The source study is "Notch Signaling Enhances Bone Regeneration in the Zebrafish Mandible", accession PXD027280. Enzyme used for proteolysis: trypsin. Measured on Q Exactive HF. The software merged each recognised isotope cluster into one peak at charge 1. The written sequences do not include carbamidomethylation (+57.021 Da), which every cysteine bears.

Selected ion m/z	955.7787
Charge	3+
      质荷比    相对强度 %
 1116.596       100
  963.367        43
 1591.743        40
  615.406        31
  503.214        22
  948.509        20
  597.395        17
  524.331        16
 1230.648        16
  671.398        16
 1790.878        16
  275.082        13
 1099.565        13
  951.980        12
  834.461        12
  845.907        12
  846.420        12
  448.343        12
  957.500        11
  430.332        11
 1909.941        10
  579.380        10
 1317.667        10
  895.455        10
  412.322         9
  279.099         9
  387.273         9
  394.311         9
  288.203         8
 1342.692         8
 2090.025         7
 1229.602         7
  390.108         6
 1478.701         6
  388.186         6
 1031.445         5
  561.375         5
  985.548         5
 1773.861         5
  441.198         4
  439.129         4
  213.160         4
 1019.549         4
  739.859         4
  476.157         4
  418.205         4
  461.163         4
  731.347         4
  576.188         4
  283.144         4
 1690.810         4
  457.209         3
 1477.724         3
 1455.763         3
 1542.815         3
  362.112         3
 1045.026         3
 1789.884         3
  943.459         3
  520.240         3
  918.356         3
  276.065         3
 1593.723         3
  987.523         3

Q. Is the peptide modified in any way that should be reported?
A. Yes (cyclisation to pyroglutamate on the N-terminus).

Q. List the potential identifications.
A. [Gln->pyro-Glu]-QLYDCNWIVVNCSNPANYFHVIR
Est. probability: 99%
Close rivals: none

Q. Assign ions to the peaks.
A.
213.16 int IV
275.08 int CN
276.07 int DC
279.10 int YD
288.20 y2
362.11 int NCS
387.27 y3
388.19 b3
390.11 int DCN
439.13 int YDC
461.16 int CNW
476.16 int NCSN
503.21 b4
524.33 y4
576.19 int DCNW
671.40 y5
834.46 y6
845.91 y14++
895.46 y15++
948.51 y7
951.98 y16++
963.37 b7
1019.55 y8
1045.03 y17++
1099.57 y9-NH3
1116.60 y9
1230.65 y10
1317.67 y11
1591.74 y13
1690.81 y14
1789.88 y15

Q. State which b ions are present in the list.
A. b3, b4 and b7.

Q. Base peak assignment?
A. The peak at m/z 1116.596 comes from y9, that is, the last 9 residues (PANYFHVIR), charge 1+.

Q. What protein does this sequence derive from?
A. 2-oxoglutarate dehydrogenase complex component E1 (ogdha, A0A8M2BJT5), residues 852 to 874.

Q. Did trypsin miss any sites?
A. Zero missed sites.